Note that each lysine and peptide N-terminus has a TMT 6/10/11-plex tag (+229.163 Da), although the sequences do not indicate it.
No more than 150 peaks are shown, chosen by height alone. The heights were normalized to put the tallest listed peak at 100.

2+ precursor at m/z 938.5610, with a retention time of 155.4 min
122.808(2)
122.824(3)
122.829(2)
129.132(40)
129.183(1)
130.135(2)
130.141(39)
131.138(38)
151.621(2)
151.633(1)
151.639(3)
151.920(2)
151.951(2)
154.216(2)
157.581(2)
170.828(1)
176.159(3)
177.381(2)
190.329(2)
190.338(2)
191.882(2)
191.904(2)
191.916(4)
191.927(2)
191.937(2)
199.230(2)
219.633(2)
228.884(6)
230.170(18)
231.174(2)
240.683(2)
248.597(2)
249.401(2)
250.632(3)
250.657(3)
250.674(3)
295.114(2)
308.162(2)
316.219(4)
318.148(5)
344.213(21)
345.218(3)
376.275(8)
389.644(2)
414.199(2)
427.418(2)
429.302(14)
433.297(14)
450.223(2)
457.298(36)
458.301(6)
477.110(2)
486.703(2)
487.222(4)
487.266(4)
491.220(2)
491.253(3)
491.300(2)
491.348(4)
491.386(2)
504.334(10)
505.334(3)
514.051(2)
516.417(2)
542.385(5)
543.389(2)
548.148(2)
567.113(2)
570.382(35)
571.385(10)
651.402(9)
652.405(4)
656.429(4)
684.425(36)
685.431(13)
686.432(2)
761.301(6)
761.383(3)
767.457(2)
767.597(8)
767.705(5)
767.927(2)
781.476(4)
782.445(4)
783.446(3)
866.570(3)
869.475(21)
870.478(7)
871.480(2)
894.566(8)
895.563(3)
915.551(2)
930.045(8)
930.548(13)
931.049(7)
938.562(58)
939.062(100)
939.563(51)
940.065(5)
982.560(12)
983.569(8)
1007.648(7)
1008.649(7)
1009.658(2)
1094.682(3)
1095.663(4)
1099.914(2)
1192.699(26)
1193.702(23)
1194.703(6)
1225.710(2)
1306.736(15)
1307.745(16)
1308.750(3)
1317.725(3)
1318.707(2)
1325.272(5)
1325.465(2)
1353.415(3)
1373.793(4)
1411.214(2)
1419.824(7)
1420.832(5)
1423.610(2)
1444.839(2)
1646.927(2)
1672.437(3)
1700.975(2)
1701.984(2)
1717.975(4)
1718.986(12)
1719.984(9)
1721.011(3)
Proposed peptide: NLINPIISMFAGK
Certainty: very high
Runners-up: nothing close
Formula: C81[13C]8H148N18[15N]2O21S
Calculated monoisotopic mass: 1875.1058 Da
Error: +0.9 ppm
Protein match: Large-conductance mechanosensitive channel (mscL, A0A171JA73)
Protein positions: 37-49
Measured neutral mass: 1875.107 Da
Stretches of unproven order: none
Matched peaks: {"376.275": "y(1)", "433.297": "y(2)", "504.334": "y(3)", "651.402": "y(4)", "782.445": "y(5)", "869.475": "y(6)", "982.560": "y(7)", "1192.699": "y(9)", "1306.736": "y(10)", "1419.824": "y(11)", "344.213": "b(1)", "457.298": "b(2)", "570.382": "b(3)", "684.425": "b(4)", "781.476": "b(5)", "894.566": "b(6)", "1007.648": "b(7)", "1094.682": "b(8)", "1225.710": "b(9)", "316.219": "a(1)", "429.302": "a(2)", "542.385": "a(3)", "656.429": "a(4)", "866.570": "a(6)", "930.045": "precursor-NH3++", "938.562": "precursor++", "230.170": "tag ion", "129.132": "tag reporter", "130.135": "tag reporter", "130.141": "tag reporter", "131.138": "tag reporter", "231.174": "tag ion iso1", "345.218": "b(1) iso1", "458.301": "b(2) iso1", "505.334": "y(3) iso1", "543.389": "a(3) iso1", "571.385": "b(3) iso1", "652.405": "y(4) iso1", "685.431": "b(4) iso1", "686.432": "b(4) iso2", "783.446": "y(5) iso1", "870.478": "y(6) iso1", "871.480": "y(6) iso2", "895.563": "b(6) iso1", "930.548": "precursor-NH3++ iso1", "931.049": "precursor-NH3++ iso2", "939.062": "precursor++ iso1", "939.563": "precursor++ iso2", "940.065": "precursor++ iso3", "983.569": "y(7) iso1", "1008.649": "b(7) iso1", "1009.658": "b(7) iso2", "1193.702": "y(9) iso1", "1194.703": "y(9) iso2", "1307.745": "y(10) iso1", "1308.750": "y(10) iso2", "1420.832": "y(11) iso1"}

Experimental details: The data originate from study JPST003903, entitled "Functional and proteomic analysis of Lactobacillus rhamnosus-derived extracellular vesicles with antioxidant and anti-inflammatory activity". The sample derives from Lacticaseibacillus rhamnosus. The sample: strain: BS-Pro-8 (KCTC 15876BP); material: bacterial vesicles (extracellular vesicles and cell-derived vesicles, pooled); method: TMT 6-plex, nano-LC C18, Orbitrap Exploris 480; tmt channels: extracellular vesicles and cell-derived vesicles. Enzymatic digestion was performed using trypsin. The fragments were produced by HCD.